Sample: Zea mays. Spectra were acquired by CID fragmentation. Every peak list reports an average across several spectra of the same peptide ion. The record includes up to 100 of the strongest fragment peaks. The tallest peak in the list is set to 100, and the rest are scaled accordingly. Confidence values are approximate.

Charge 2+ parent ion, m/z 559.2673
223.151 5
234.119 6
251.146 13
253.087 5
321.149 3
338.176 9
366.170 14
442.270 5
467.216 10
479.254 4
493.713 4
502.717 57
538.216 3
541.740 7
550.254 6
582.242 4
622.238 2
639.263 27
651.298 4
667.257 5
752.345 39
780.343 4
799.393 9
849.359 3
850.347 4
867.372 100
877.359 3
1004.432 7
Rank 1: LHDLGDEYR
Est. probability: 99%
Alternatives: none close
Mods: none; Intensity explained: 89%
Assigned peaks:
y2 338.176
y3 467.216
y4 582.242
y5 639.263
y6 752.345
y7 867.372
y8 1004.432
y8(2+) 502.717
b2 251.146
b3 366.170
b4 479.254
b6 651.298
b7 780.343
y2-NH3 321.149
y5-NH3 622.238
y7-H2O 849.359
y7-NH3 850.347
y8-H2O(2+) 493.713
a2 223.151
precursor-H2O(2+) 550.254
int HD 253.087